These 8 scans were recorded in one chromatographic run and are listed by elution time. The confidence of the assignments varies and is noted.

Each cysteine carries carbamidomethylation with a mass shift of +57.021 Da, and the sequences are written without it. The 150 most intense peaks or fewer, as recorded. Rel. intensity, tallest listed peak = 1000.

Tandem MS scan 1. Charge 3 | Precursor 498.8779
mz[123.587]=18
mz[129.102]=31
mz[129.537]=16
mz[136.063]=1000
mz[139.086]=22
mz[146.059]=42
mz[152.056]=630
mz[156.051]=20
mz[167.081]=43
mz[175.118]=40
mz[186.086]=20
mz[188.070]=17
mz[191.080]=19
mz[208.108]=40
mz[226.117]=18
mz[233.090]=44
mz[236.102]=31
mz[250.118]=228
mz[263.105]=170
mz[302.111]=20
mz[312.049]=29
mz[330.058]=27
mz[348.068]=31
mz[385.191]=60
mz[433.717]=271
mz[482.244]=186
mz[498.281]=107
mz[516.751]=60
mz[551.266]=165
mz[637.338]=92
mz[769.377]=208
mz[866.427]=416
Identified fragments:
175.118	y1
250.118	a2
385.191	y6++
433.717	y7++
482.244	y8++
516.751	y9-H3PO4++
769.377	y6
866.427	y7
Top candidate: NYSS(ph)PPPCHLSR (confidence 80%) or NYS(ph)SPPPCHLSR (confidence 5%)
The doubt is over which residue is modified.
Observed mass: 1493.612 Da

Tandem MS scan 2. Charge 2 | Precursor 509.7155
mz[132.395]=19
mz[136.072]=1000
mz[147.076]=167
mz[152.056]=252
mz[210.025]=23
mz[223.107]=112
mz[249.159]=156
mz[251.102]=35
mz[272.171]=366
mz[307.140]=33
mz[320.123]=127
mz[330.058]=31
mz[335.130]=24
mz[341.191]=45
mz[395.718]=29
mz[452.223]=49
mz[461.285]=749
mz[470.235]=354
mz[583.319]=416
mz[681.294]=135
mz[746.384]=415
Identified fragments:
147.076	a2
223.107	int. SY-CO
251.102	int. SY
272.171	y2
320.123	b3-H2O
341.191	y3-H3PO4
470.235	y4-H3PO4
583.319	y5-H3PO4
681.294	y5
746.384	y6-H3PO4
Top candidate: SSYLES(ph)PR (confidence 99%)
Mods: phosphorylation on S6
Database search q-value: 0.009
Observed mass: 1017.416 Da
Order not fixed by the main ion series: S1-Y3, L4-S6, P7-R8

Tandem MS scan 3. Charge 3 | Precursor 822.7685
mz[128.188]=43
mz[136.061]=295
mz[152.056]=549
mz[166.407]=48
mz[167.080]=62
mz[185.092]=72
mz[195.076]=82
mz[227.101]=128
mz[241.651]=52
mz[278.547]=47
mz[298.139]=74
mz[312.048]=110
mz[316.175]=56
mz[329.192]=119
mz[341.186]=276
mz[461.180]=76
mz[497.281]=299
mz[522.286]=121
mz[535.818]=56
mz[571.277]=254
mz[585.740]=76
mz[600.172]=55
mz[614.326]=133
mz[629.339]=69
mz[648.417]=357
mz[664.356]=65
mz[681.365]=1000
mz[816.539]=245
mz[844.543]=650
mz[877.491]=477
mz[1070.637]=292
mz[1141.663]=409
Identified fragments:
167.080	int. PS-H2O
185.092	int. PS
227.101	int. PE
298.139	int. PEA
329.192	y3
341.186	y7++
461.180	int. PS(ph)PV
497.281	y5
522.286	y11-H3PO4++
535.818	b10++
571.277	y11++
614.326	y13-H3PO4++
648.417	b6
681.365	y7
816.539	a8
844.543	b8
877.491	y9
1070.637	b10
1141.663	b11
Top candidate: RPLPALPVPEAPSPS(ph)PVPSPAPGR (confidence 85%)
Mods: phosphorylation on S15
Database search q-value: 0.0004
Observed mass: 2465.284 Da
Order not fixed by the main ion series: R1-L6, P7-V8, P9-E10, P12-S13, P14-S15, P16-V17, P18-S19, P20-A21, P22-R24

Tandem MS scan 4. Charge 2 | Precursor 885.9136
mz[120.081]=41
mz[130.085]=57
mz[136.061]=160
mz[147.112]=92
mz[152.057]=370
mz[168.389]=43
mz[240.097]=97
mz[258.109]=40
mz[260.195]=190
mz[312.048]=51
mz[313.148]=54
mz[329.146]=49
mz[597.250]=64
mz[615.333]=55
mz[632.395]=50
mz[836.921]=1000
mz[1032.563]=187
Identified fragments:
130.085	y1-NH3
147.112	y1
240.097	b3-H2O
258.109	b3
260.195	y2
329.146	b4
615.333	y12-H3PO4++
632.395	y6
836.921	parent-H3PO4++
1032.563	y10
Top candidate: (ac)-ASGADS(ph)KGDDLSTAILK (confidence 85%)
Mods: acetylation on the N-terminus and phosphorylation on S6
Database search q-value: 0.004
Observed mass: 1769.813 Da
Order not fixed by the main ion series: A1-G3, D5-K7, G8-L11, S12-I15

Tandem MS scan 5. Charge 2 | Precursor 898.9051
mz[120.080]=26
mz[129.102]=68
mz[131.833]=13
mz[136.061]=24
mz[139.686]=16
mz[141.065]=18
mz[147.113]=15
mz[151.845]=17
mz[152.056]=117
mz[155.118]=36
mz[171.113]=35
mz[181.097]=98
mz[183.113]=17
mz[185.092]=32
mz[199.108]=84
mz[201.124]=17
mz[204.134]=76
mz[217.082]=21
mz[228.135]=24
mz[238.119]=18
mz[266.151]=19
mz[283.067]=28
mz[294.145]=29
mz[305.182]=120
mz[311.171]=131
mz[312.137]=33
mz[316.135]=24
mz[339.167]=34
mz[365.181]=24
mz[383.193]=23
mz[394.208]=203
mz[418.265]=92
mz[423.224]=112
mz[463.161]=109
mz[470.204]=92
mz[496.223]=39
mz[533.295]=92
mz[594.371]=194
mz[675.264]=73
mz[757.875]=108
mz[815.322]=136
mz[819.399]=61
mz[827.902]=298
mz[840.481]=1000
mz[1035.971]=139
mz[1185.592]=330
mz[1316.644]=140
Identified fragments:
129.102	y1-H2O
147.113	y1
171.113	int. PT-CO
181.097	int. PT-H2O
185.092	b2-H3PO4
199.108	int. PT
204.134	y2
217.082	int. SE
283.067	b2
305.182	y3
383.193	b4-H3PO4
418.265	y4
423.224	int. PPLD
463.161	b4-H2O
533.295	y5
675.264	int. PTMSEE
757.875	y14++
840.481	y8
1185.592	y11
1316.644	y12
Top candidate: TT(ph)PTMSEEPPLDLTGK (confidence 90%) or T(ph)TPTMSEEPPLDLTGK (confidence 10%)
The doubt is over which residue is modified.
Mods: phosphorylation on T2
Observed mass: 1795.796 Da
Order not fixed by the main ion series: T1-T2, P3-T4, S6-E8, P9-L11

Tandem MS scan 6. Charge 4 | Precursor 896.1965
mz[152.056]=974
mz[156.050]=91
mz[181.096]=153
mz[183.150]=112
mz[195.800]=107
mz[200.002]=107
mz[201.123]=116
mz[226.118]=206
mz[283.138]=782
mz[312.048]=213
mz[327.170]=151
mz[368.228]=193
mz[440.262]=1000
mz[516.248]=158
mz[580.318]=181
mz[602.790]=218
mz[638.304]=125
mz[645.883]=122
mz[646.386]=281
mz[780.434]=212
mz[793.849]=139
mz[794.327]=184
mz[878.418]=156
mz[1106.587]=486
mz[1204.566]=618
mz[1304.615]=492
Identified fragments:
201.123	int. LS
226.118	b3-H2O
283.138	int. PQG
440.262	y4
580.318	y6-H3PO4
602.790	y11++
780.434	y8-H3PO4
878.418	y8
1106.587	y11-H3PO4
1204.566	y11
1304.615	b13
Top candidate: VSGEEELHTGPPAPQGPLSVPQGLPTQSLAS(ph)PPAR (confidence 60%)
Observed mass: 3580.757 Da

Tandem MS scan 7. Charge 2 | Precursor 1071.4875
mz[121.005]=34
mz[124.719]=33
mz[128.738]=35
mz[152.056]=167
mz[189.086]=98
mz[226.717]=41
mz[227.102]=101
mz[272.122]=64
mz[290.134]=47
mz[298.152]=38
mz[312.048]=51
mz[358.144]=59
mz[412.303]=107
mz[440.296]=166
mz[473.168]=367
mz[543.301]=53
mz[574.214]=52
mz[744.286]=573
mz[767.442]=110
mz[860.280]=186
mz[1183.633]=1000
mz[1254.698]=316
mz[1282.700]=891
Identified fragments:
189.086	y2-H3PO4
227.102	int. PE
290.134	y3-H3PO4
358.144	int. PEM
412.303	a4
440.296	b4
473.168	int. PEMD
767.442	b7
860.280	y7
1183.633	b11
1282.700	b12
Top candidate: RLAVPTEVSTEVPEMDTS(ph)T (confidence 55%) or RLAVPTEVSTEVPEMDT(ph)ST (confidence 30%) or RLAVPTEVSTEVPEMDTST(ph) (confidence 5%)
The doubt is over which residue is modified.
Observed mass: 2140.960 Da

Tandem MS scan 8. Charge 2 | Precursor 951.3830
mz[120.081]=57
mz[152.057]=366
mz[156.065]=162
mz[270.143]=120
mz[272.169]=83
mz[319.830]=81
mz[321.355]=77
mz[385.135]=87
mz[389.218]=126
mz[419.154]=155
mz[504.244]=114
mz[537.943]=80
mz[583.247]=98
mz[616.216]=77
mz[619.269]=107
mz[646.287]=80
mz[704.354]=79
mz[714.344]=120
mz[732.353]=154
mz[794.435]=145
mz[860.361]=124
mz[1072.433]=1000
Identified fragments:
389.218	y3
1072.433	b8
Top candidate: NEVY(ph)LMKNT(ph)MENQK (confidence 60%)
Observed mass: 1900.751 Da

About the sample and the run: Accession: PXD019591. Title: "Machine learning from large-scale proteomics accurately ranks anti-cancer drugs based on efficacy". Sample organism: Homo sapiens. Sample details: material: cancer cell line. Digestion of the proteins employed trypsin. The measurements were made on Q Exactive Plus.